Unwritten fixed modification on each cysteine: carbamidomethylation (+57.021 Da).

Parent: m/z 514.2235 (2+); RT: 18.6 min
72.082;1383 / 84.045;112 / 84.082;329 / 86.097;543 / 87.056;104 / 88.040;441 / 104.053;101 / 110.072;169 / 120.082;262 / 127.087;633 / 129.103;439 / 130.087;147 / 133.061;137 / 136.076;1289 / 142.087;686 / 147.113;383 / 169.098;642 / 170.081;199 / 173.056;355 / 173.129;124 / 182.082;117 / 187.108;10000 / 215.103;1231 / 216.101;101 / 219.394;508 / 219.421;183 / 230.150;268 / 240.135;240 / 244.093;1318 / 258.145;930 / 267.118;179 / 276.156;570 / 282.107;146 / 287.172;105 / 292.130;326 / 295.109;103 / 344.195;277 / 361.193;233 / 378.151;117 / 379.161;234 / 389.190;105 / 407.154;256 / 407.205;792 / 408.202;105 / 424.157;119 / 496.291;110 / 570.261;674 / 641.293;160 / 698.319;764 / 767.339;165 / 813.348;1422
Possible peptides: {"DVDGAYMT(fo)K": "probable, 90%"}
Elemental formula: C43H66N10O17S | Mass error: -0.4 ppm | Intensity explained: 75% | Bond coverage: 6 of 8 | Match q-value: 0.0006 | Source protein: Keratin, type II cytoskeletal 1 (KRT1, P04264) | Residues: 290-298 | Protein's organism: Homo sapiens | Neutral mass: 1026.432 Da | Order not shown by the fragments: D1-V2, Y6-M7
Annotated peaks:
a2	187.108
y7	813.348
immonium V	72.082
DGA internal	244.093
immonium Y	136.076
b2	215.103
y2-18	258.145
y6	698.319
y4	570.261
y2	276.156
a1	88.040
y1-18	129.103
y1	147.113
DG internal	173.056
immonium K-17	84.082
GAY internal	292.130
DGAY internal	407.154
y5	641.293
y1-17	130.087
YMT(fo) internal	424.157
y3-18	389.190
immonium M	104.053

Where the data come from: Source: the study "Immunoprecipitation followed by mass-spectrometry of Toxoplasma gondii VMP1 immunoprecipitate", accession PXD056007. Sample species: Toxoplasma gondii RH. Protease used: trypsin. Recorded with HCD fragmentation (instrument: Q Exactive HF).